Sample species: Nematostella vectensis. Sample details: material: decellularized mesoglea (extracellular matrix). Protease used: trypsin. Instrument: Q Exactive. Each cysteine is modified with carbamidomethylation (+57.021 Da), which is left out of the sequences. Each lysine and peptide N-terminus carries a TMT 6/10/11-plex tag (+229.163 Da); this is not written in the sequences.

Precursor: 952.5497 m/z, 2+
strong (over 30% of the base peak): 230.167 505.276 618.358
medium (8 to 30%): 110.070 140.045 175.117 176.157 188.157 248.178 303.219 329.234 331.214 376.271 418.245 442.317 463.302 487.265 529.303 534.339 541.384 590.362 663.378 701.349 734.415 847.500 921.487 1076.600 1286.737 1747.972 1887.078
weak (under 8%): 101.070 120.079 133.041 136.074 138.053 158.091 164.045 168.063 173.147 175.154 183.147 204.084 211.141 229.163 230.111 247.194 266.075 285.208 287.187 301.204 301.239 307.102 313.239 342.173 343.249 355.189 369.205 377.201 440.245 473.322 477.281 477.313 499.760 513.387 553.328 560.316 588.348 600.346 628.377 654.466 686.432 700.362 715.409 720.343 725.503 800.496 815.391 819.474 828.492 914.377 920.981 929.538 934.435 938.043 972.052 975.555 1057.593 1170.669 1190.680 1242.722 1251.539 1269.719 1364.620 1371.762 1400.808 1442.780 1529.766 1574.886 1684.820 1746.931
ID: TSSLPITQIAEASK [99%]
Formula: C78[13C]8H148N18[15N]2O27
Monoisotopic mass: 1903.1032 Da
Share of listed intensity explained: 54%
Backbone bonds with an ion: 13 of 13
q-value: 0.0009
Protein match: Enoyl-CoA hydratase (NEMVEDRAFT_v1g195800, A7T5A3)
Neutral mass: 1903.085 Da
Cleavage: one end was not made by the enzyme
Order taken from the database: none
Fragment annotation:
- 230.167: intact tag
- 505.276: b3
- 618.358: b4
- 376.271: y1
- 590.362: a4
- 1286.737: y10
- 534.339: y3
- 734.415: y5
- 463.302: y2
- 331.214: b1
- 663.378: y4
- 418.245: b2
- 847.500: y6
- 1076.600: y8
- 487.265: b3-H2O
- 303.219: a1
- 828.492: b6
- 477.281: a3
- 975.555: y7
- 600.346: b4-H2O
- 715.409: b5
- 1057.593: b8
- 1170.669: b9
- 440.245: internal PITQ
- 929.538: b7
- 101.070: Q immonium
- 800.496: a6
- 1269.719: y10-NH3
- 553.328: internal PITQI